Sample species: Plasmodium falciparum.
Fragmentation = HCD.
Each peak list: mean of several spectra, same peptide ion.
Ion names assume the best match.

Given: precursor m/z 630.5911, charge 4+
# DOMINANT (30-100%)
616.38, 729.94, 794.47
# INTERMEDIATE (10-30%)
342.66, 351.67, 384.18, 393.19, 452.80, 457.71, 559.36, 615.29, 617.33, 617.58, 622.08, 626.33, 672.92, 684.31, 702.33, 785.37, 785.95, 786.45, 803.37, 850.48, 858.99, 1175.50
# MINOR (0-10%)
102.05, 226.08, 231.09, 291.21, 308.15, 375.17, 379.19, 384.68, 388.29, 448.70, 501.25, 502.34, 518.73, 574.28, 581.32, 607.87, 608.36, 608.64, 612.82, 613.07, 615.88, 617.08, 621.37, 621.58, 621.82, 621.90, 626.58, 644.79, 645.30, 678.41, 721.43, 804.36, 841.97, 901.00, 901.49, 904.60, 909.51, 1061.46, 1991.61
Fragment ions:
- 102.05: Imm-E
- 231.09: int. TE
- 291.21: y(1)
- 388.29: y(4)++
- 452.80: y(5)++
- 501.25: b(3)
- 502.34: y(6)++
- 559.36: y(7)++
- 607.87: y(8)-NH3++
- 615.29: b(4)
- 616.38: y(8)++
- 626.33: precursor-NH3++++
- 626.58: precursor-NH3++++ 13C
- 672.92: y(9)++
- 684.31: b(5)-H2O
- 702.33: b(5)
- 721.43: y(10)-NH3++
- 729.94: y(10)++
- 785.95: y(11)-NH3++
- 786.45: y(11)-NH3++ 13C
- 794.47: y(11)++
- 803.37: b(6)
- 804.36: b(6) 13C
- 850.48: y(12)-NH3++
- 858.99: y(12)++
- 901.00: y(13)-NH3++
- 901.49: y(13)-NH3++ 13C
- 904.60: y(5)
- 909.51: y(13)++
- 1061.46: b(8)
- 1175.50: b(9)
Suggested sequence: [iTRAQ4plex]-QNNNSTEENINNVEVLK[iTRAQ4plex]K[iTRAQ4plex] (prob. 0.99)
Intensity explained: 65%; Residues whose order the peaks leave open: Q1-N3, V15-K17